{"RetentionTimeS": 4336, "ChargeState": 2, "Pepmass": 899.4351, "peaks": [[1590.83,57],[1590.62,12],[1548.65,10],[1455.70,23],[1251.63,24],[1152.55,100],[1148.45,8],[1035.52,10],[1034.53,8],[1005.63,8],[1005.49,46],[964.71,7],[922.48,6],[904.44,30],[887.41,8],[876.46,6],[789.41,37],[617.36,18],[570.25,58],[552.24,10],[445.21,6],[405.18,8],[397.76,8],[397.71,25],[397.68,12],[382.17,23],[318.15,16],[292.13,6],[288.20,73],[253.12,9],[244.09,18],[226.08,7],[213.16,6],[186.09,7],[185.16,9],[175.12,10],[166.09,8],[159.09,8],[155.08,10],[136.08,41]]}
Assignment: ENVGFVFTN(deam)GDLTDIR
Conf.: 99%
Other possibilities: none found
Modified residues: deamidation on N9
Chemical formula: C79H120N20O28
Bonds covered: 10 of 15
Protein's organism: Schistosoma mansoni
Measured neutral mass: 1796.856 Da
Order taken from the database: E1-N2, G4-F5, G10-D11, L12-D14
Fragment assignments: {"y1+": 175.12, "b2-H2O+": 226.08, "b2+": 244.09, "y2+": 288.20, "b4-H2O+": 382.17, "y5+": 617.36, "y7+": 789.41, "y8-NH3+": 887.41, "y8+": 904.44, "y9+": 1005.49, "y10+": 1152.55, "y11+": 1251.63, "y13+": 1455.70}

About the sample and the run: The sample analysed here came from Schistosoma mansoni. The sample: material: esophageal fragment of adult worm; time: adult, 45 days after mouse infection. Protein cleavage by trypsin. Source instrument: Q Exactive HF.